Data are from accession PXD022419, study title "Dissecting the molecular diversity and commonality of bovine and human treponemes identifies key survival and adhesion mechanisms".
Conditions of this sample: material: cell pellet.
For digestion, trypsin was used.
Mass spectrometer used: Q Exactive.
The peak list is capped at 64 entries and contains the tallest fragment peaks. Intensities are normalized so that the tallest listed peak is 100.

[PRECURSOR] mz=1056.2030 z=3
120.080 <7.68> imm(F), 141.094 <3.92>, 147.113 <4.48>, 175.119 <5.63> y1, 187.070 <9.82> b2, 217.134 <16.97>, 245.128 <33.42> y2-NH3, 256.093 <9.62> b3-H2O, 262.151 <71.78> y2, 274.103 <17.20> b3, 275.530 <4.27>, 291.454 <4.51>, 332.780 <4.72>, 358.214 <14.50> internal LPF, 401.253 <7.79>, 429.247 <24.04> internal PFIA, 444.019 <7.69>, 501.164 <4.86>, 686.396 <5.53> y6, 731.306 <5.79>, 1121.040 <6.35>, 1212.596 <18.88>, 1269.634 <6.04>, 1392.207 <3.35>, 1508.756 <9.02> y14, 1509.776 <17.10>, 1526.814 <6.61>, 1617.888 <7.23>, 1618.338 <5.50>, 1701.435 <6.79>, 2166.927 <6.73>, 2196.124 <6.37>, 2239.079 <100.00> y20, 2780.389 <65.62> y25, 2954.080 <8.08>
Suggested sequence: ADSLPFIAIPTTC(cam)RDPFSFSGLSPVLDSR
Confidence: 90%
Competing matches: none
Elemental formula: C142H220N36O44S; Calculated mass: 3165.5805 Da; Explained intensity: 70%; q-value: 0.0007; Measured neutral mass: 3165.587 Da; Order not shown by the fragments: A1-D2, P5-I9, P10-D15, P16-S23, P24-D27